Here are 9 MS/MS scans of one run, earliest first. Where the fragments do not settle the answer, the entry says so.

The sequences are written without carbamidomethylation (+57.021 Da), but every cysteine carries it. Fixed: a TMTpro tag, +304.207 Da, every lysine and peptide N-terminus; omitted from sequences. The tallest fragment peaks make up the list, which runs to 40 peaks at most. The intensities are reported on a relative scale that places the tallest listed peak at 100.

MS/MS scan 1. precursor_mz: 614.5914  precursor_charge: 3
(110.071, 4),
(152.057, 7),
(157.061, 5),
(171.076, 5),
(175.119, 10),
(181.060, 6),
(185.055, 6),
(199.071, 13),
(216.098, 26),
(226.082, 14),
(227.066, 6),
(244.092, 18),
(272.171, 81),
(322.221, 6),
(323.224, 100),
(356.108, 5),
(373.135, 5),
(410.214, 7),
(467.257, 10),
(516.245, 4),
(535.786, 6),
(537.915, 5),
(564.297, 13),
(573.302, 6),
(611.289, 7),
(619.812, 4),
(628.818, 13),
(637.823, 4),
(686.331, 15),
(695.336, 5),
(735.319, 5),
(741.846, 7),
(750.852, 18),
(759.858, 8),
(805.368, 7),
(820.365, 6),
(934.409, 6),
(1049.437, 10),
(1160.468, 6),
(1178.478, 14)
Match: no peptide assigned
Neutral mass: 1840.752 Da

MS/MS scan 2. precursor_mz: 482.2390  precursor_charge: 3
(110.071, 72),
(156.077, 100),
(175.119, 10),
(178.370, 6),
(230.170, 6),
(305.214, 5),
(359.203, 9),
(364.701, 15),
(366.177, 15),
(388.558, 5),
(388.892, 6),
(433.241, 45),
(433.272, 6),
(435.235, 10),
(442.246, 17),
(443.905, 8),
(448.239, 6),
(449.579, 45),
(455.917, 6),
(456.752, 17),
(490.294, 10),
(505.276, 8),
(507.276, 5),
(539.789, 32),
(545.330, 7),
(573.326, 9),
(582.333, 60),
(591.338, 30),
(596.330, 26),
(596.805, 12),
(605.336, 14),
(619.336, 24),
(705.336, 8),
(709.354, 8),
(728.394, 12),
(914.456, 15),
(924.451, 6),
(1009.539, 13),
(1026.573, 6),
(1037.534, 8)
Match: QEGHLPHS[Phospho]R
Certainty: 0.30
Next best: something else (0.70)
Neutral mass: 1443.695 Da
Assignments:
175.119 → y1
433.272 → b1
619.336 → b3
435.235 → b5++
728.394 → y6-H3PO4
364.701 → y6-H3PO4++
914.456 → y8-H3PO4
591.338 → a3
449.579 → precursor-H3PO4+++
110.071 → Imm-H
305.214 → tag ion

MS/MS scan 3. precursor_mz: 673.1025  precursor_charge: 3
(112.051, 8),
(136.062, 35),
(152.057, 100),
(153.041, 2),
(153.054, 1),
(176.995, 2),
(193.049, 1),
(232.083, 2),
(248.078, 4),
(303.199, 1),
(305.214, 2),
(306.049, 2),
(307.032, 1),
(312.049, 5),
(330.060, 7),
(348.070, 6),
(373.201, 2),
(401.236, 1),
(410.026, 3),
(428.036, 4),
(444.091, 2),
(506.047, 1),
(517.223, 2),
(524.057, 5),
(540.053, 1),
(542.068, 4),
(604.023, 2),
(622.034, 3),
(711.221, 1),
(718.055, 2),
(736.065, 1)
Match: none found
Neutral mass: 2016.286 Da

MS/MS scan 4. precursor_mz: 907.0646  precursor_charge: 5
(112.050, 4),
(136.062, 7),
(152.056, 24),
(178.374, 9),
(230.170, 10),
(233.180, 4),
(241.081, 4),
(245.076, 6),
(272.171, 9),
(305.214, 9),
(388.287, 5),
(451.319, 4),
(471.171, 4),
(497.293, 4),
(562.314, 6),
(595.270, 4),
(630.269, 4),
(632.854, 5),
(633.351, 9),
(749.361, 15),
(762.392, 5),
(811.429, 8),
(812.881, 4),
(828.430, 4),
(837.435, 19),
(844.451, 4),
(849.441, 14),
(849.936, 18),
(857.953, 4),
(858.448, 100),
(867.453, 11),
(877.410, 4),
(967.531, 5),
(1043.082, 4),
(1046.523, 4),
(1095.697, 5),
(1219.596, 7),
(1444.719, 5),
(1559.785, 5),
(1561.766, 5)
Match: no confident match
Neutral mass: 4530.287 Da

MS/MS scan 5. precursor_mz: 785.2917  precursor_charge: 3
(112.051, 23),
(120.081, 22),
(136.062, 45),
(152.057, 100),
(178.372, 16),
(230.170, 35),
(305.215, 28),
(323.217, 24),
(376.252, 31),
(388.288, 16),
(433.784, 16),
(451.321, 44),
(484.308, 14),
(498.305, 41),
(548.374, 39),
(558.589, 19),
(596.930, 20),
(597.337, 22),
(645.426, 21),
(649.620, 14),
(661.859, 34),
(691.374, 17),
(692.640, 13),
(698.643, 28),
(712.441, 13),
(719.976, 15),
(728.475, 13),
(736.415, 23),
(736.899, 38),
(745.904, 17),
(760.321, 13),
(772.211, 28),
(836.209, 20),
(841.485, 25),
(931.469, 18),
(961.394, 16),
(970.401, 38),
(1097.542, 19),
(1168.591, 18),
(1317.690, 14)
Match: no confident match
Neutral mass: 2352.853 Da

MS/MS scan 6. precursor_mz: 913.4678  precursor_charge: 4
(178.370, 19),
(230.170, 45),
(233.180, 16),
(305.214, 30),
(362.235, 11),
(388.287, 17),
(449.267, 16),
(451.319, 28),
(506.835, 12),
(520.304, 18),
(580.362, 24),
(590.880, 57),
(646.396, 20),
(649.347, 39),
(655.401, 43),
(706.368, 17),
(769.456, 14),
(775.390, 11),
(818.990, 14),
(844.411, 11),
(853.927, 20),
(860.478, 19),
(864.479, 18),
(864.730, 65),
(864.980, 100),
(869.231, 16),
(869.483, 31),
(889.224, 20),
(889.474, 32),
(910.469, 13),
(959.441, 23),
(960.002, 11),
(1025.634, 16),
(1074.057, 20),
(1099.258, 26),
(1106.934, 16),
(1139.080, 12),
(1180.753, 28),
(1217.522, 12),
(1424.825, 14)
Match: none found
Neutral mass: 3649.842 Da

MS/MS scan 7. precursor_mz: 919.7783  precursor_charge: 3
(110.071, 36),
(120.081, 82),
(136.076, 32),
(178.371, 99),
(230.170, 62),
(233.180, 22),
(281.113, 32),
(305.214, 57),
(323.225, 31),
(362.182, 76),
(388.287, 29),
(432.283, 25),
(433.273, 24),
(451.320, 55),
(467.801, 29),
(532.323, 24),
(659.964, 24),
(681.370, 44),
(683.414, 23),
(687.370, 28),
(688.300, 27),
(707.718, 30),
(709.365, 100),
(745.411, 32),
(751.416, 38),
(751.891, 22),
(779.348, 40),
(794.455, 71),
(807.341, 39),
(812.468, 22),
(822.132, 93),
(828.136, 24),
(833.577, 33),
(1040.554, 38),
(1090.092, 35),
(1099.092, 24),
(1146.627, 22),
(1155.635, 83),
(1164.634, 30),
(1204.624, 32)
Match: unknown
Neutral mass: 2756.313 Da

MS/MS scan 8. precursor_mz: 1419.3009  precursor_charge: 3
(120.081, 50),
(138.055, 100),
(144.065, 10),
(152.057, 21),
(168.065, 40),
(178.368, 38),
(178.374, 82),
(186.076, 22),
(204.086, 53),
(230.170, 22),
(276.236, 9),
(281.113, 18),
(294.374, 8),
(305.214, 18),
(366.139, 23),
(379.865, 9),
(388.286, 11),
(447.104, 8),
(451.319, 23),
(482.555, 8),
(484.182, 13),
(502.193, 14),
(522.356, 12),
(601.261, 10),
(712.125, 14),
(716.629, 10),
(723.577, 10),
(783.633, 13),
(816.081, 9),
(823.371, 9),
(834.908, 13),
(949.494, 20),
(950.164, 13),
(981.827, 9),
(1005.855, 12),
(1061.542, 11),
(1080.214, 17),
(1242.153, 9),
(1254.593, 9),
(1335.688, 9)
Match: unknown
Neutral mass: 4254.881 Da

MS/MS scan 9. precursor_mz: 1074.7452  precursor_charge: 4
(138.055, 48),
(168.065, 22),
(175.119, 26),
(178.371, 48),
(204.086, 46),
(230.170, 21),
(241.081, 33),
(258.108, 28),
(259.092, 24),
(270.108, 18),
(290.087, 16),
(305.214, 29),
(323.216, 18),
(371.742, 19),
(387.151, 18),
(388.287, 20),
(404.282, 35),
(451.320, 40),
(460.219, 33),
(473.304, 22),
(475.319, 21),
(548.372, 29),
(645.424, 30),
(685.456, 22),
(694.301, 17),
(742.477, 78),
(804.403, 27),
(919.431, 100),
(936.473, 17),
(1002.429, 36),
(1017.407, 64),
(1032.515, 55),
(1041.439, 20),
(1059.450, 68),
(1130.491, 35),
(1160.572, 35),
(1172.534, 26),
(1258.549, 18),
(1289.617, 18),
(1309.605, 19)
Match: unknown
Neutral mass: 4294.952 Da

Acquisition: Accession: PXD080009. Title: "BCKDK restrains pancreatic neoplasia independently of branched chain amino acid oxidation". Species: Mus musculus. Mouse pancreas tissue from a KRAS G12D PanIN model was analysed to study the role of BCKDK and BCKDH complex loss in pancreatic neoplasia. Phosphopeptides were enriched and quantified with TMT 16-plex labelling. Conditions of this sample: material: pancreas tissue; extract: phosphopeptide enrichment (Fe-NTA). Enzyme: trypsin. The peptide ions were fragmented by HCD; the mass spectrometer was Orbitrap Fusion Lumos.